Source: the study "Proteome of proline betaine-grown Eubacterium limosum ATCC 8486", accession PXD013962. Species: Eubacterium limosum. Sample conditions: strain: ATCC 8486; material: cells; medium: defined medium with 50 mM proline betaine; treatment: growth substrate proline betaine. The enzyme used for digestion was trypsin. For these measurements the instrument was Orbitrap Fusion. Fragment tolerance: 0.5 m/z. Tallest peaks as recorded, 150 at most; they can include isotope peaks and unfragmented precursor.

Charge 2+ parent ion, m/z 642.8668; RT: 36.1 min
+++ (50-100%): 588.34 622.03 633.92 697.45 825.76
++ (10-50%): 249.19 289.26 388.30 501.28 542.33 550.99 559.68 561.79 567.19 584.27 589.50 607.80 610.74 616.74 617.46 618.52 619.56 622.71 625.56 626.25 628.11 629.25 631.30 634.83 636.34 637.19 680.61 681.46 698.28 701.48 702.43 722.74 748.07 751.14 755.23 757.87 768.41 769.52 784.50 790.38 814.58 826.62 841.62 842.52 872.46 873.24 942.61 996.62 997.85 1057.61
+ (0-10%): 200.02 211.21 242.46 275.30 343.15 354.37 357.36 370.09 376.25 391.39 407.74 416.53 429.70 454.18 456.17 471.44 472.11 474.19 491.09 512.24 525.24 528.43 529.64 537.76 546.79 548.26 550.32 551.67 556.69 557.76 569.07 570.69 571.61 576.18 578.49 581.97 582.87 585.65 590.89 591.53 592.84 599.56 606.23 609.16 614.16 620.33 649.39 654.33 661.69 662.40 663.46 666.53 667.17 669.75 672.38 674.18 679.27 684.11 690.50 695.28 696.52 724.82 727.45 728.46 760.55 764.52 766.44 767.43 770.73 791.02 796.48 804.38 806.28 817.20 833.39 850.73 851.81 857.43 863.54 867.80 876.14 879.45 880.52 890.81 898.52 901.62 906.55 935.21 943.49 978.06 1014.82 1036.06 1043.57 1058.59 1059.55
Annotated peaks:
- 289.26: y2 +NR
- 388.30: y3 +V
- 501.28: y4 +L
- 588.34: y5 +S
- 701.48: y6 +L
- 814.58: y7 +L
- 942.61: y8 +Q
- 1057.61: y9 +D
- 343.15: b3 +NLD
- 584.27: b5 +QL
- 697.45: b6 +L
- 784.50: b7 +S
- 996.62: b9 +LV
- 796.48: y7-H2O
- 211.21: b2-NH3
- 454.18: b4-NH3
- 766.44: b7-H2O
- 767.43: b7-NH3
- 633.92: prec-H2O++
- 589.50: y5 isotope
- 698.28: b6 isotope
- 702.43: y6 isotope
- 943.49: y8 isotope
- 1058.59: y9 isotope
Candidates:
- NLDQLLSLVNR (99%)
Modifications: none; Theoretical neutral mass: 1283.7197 Da; Error: -0.5 ppm; Matched intensity: 31%; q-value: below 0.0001; Observed mass: 1283.719 Da; Order not shown by the fragments: N1-L2, N10-R11